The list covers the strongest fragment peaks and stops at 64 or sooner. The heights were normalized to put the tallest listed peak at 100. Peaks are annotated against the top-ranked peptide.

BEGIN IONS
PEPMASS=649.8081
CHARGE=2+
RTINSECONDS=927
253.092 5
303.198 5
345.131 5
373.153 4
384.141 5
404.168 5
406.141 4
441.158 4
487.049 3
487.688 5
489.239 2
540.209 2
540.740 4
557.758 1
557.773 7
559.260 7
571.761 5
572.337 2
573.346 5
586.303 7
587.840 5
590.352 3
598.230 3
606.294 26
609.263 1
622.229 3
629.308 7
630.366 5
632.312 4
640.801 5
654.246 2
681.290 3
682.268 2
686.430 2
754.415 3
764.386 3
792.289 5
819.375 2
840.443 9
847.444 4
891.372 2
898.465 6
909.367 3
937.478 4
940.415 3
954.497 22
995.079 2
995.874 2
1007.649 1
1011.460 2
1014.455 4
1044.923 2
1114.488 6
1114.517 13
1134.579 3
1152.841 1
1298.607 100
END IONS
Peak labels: y3 at 303.198; y6 at 590.352; y8 at 840.443; y10 at 954.497; y11 at 1114.517; y11^2 at 557.758; y12^2 at 606.294; b9 at 909.367; y6-H2O at 572.337; y10-NH3 at 937.478; b4-H2O at 384.141; b5-H2O at 441.158; b8-H2O at 792.289; b9-H2O at 891.372; parent-H2O^2 at 640.801; parent at 1298.607; PC[Carbamidomethyl]GGSY internal at 622.229
Suggested sequence: SPC[Carbamidomethyl]GGSYTVSGVK
Match probability: 0.99
Runners-up: none found
Chemical formula: C54H87N15O20S; Error: +3.4 ppm; Protein: Acyl-CoA dehydrogenase (CHLRE_16g675850v5, A0A2K3CVE5); Residues: 703-715; Neutral mass: 1297.602 Da

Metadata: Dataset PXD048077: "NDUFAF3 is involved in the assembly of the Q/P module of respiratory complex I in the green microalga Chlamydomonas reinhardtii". Organism(s): Chlamydomonas reinhardtii. Purified mitochondria lysed in DDM/Triton buffer; FLAG or Protein G (anti-TYKY) immunoprecipitation; eluates reduced, alkylated, trypsin digested; nanoElute 2 on Aurora C18 column, 70 min gradient, TIMS-TOF Pro 2, DDA. Conditions of this sample: material: purified mitochondria; extract: immunoprecipitation eluate. Digestion was done with trypsin. Instrument for these spectra: Q Exactive.